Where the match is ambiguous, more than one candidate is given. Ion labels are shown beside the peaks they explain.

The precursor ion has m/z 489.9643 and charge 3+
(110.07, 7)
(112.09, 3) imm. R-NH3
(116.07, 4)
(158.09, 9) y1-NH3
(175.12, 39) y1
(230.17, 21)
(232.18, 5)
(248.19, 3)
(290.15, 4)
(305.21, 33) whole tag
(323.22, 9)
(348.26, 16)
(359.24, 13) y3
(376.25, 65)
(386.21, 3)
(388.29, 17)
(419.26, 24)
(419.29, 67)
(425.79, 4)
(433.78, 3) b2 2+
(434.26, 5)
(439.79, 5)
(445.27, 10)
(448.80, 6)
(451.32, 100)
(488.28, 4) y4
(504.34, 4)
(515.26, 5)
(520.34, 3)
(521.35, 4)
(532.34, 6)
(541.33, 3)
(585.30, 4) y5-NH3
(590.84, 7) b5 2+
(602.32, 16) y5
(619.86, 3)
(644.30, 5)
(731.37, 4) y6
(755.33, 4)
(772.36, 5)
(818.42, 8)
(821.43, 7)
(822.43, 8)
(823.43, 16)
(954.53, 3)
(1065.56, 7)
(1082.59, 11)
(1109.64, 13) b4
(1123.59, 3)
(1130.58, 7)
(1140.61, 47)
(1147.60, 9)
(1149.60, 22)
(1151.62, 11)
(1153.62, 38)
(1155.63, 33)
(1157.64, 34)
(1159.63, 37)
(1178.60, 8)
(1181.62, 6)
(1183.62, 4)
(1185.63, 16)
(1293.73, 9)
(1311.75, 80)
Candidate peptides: {"(tmtpro)-K(tmtpro)ENEALR": "90%"}
Modified residues: a TMTpro tag on the N-terminus and a TMTpro tag on K1 | Molecular formula: C51[13C]14H112N14[15N]4O19 | Calculated mass: 1466.8702 Da | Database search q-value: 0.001 | Protein: Golgi-associated PDZ and coiled-coil motif-containing protein (Gopc, Q8BH60) | Position in protein: 185-191 | Organism: Mus musculus | Precursor neutral mass: 1466.871 Da | Order not shown by the fragments: none

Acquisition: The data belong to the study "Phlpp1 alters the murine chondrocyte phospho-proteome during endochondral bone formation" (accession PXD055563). The origin of the sample is Mus musculus. Recorded for this sample: material: chondrocytes; extract: total protein (unenriched); fraction: 03. Enzymatic digestion was performed using trypsin. Spectra were acquired on Orbitrap Fusion Lumos.